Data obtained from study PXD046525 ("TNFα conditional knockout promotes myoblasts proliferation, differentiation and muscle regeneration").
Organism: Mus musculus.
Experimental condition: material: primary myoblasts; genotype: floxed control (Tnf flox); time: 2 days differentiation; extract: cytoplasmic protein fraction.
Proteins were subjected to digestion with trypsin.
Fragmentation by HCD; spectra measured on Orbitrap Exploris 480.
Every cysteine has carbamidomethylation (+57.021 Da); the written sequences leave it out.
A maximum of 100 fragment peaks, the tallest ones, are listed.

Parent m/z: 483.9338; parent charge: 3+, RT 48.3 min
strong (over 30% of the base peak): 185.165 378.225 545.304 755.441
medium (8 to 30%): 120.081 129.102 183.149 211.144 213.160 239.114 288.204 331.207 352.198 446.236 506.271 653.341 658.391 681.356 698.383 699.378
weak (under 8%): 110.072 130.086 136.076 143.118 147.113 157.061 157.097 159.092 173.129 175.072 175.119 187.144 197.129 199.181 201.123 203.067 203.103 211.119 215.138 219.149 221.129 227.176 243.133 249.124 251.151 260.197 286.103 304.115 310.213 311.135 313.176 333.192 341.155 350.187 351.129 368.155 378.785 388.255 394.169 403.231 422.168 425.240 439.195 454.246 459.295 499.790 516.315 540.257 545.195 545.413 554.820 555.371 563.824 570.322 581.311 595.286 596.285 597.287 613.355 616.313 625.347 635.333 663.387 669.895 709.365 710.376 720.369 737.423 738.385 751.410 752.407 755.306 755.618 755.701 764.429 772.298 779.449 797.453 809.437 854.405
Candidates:
#1 THLPGFVE[Dehydrated]QAGALK: 90%
Molecular formula: C67H104N18O18
Calculated mass: 1448.7776 Da
Error: +1.4 ppm
Intensity explained: 26%
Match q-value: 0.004
Neutral mass: 1448.780 Da
Fragment matches: 147.113 [y1 +K] | 260.197 [y2 +L] | 388.255 [y4 +GA] | 459.295 [y5 +A] | 698.383 [y7 +E[Dehydrated]Q] | 797.453 [y8 +V] | 239.114 [b2 +TH] | 352.198 [b3 +L] | 506.271 [b5 +PG] | 653.341 [b6 +F] | 752.407 [b7 +V] | 129.102 [y1-H2O] | 130.086 [y1-NH3] | 570.322 [y6-NH3] | 681.356 [y7-NH3] | 779.449 [y8-H2O] | 635.333 [b6-H2O] | 211.119 [a2] | 625.347 [a6] | 311.135 [E[Dehydrated]QA internal] | 368.155 [E[Dehydrated]QAG internal] | 110.072 [imm(H)] | 120.081 [imm(F)]